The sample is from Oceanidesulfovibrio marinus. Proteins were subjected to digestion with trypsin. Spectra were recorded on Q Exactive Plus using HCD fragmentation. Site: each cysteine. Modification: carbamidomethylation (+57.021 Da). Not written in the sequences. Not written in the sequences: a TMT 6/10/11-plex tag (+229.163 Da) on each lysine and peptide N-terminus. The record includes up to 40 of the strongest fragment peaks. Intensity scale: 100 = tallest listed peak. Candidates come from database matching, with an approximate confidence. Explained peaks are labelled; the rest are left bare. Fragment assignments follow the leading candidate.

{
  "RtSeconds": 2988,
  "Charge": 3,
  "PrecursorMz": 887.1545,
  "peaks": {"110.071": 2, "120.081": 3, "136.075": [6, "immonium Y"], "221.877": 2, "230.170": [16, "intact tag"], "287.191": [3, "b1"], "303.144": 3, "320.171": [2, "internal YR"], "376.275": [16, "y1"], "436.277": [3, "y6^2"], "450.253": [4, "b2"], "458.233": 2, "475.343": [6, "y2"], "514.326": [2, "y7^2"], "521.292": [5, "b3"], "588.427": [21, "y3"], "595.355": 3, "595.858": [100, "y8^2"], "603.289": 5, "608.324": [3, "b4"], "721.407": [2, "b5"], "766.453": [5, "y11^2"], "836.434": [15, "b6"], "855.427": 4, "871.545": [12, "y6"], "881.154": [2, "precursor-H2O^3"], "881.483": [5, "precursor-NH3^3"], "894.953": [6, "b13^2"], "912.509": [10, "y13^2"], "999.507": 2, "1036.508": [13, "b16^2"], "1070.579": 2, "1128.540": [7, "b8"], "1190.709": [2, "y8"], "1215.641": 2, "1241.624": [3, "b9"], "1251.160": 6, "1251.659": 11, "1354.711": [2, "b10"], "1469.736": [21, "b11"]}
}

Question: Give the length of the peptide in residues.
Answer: 19 residues in total.

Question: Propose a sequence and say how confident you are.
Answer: GYASLDYEIIDYRPADLVK
Confidence: near certain, 99%
Competing matches: nothing close

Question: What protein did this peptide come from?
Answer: Elongation factor 4 (lepA, A0A6P1ZBW1), residues 468 to 486.